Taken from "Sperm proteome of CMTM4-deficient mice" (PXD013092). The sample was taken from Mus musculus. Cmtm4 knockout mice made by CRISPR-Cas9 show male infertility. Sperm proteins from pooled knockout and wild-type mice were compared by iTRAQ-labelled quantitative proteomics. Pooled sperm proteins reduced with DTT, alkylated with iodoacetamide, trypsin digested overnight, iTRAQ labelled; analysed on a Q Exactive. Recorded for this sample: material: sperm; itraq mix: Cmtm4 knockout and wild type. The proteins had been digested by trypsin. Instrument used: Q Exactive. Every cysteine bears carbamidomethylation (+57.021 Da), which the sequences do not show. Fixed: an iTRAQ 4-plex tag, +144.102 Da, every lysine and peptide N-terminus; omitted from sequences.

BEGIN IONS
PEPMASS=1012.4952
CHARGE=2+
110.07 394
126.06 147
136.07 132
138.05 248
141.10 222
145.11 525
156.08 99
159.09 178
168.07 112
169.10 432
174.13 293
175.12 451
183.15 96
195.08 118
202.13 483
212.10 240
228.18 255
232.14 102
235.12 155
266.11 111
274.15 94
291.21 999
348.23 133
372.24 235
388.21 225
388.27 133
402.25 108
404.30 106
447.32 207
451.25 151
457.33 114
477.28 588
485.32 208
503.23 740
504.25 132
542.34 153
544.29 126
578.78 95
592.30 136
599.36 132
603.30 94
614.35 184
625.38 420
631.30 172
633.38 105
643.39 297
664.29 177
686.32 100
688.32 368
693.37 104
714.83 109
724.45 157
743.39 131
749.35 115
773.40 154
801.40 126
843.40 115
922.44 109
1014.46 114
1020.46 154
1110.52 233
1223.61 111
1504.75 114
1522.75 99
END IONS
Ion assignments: {"175.12": "y1 +R", "447.32": "y2 +K", "633.38": "y4 +GE", "922.44": "y6 +CE", "1110.52": "y8 +GM", "1223.61": "y9 +L", "202.13": "b1 +G", "388.21": "b2 +W", "503.23": "b3 +D", "631.30": "b4 +Q", "688.32": "b5 +G", "801.40": "b6 +L", "603.30": "y9-H2O++", "1504.75": "y12-NH3", "174.13": "a1", "773.40": "a6", "159.09": "imm. W", "145.11": "whole tag"}
Proposed sequence: GWDQGLLGMCEGEKR (firm, 99%)
Modified residues: only the fixed ones | Theoretical neutral mass: 2022.9859 Da | Mass error: -5.0 ppm | Matched intensity: 35% | Bonds covered: 11 of 14 | Protein's organism: Mus musculus | Residues whose order the peaks leave open: G8-M9, C10-E11, G12-E13